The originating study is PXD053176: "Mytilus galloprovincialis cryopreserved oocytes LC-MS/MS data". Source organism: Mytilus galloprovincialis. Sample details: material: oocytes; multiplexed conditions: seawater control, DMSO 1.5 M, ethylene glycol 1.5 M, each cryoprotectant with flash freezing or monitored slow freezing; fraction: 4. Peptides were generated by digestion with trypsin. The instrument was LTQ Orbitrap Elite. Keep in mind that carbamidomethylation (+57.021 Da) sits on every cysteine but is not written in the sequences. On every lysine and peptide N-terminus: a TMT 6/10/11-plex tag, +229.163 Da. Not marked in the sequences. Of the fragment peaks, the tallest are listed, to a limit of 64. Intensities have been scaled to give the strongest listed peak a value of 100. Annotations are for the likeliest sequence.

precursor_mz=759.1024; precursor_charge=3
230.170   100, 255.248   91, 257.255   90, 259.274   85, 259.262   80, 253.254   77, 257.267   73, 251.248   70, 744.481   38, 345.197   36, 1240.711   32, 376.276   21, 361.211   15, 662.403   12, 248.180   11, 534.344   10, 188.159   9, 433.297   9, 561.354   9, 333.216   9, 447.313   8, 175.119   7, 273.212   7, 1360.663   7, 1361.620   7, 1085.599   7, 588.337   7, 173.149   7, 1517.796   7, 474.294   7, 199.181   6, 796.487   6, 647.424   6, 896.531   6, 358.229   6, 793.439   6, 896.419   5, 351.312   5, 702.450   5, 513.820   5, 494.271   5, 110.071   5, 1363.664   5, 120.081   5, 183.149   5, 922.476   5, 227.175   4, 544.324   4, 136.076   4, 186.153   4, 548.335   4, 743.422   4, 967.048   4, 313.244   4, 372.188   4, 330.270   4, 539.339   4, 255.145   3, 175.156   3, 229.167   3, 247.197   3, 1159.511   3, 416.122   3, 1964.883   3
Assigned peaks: y1 +K 376.276 | y2 +A 447.313 | y3 +N 561.354 | y4 +T 662.403 | y5 +M 793.439 | y6 +E 922.476 | b1 +N(deam) 345.197 | b2 +K 702.450 | b5^2 +PIN 513.820 | b7 +VD 1240.711 | y3-17 544.324 | tag ion 230.170
Proposed peptide: N(deam)KPINVDIEMTNAK
Confidence: fairly confident
Alternative assignments: none found
Mods: deamidation on N1
Precursor mass error: -0.4 ppm
Explained intensity: 22%
Bonds covered: 10 of 13
Source protein: Vitellinogen open beta-sheet domain-containing protein (MGAL_10B011716, A0A8B6HL13)
Organism: Mytilus galloprovincialis
Measured neutral mass: 2274.285 Da
Order taken from the database: P3-N5, V6-D7